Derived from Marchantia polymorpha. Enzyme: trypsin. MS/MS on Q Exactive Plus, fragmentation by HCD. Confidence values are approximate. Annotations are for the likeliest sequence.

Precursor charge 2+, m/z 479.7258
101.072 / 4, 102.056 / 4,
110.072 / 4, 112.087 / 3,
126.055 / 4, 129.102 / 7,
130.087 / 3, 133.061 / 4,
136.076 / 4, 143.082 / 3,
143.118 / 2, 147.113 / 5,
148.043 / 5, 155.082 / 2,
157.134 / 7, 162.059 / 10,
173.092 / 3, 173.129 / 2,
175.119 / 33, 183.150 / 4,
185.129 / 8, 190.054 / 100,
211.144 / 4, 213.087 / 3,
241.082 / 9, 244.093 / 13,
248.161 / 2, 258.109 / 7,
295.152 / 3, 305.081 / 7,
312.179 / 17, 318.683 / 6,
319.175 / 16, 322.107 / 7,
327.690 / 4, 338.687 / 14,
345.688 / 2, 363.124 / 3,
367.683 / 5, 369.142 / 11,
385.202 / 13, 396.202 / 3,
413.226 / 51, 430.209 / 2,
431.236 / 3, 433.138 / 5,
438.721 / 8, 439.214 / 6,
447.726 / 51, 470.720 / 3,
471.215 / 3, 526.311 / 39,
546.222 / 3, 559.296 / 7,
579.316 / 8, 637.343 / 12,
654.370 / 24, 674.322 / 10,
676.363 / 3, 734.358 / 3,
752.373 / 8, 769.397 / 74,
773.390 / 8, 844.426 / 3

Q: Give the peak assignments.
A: 175.119 y(1); 312.179 y(2); 413.226 y(3); 526.311 y(4); 654.370 y(5); 327.690 y(5)++; 769.397 y(6); 385.202 y(6)++; 190.054 b(1); 305.081 b(2); 433.138 b(3); 546.222 b(4); 295.152 y(2)-NH3; 396.202 y(3)-NH3; 637.343 y(5)-NH3; 318.683 y(5)-H2O++; 319.175 y(5)-NH3++; 752.373 y(6)-NH3; 241.082 b(2)-CH4SO; 369.142 b(3)-CH4SO; 162.059 a(1); 447.726 p-CH4SO++; 470.720 p-H2O++; 471.215 p-NH3++; 244.093 DQ internal; 101.072 immonium Q; 110.072 immonium H; 112.087 immonium R-NH3

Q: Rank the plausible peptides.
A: [+42.0106]-M[+15.9949]DQITHR
Confidence: firm

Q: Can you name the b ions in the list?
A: b1, b2, b3 and b4.

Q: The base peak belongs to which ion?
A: You are looking at b(1) at m/z 190.054, which corresponds to the first residue (M), charge 1+.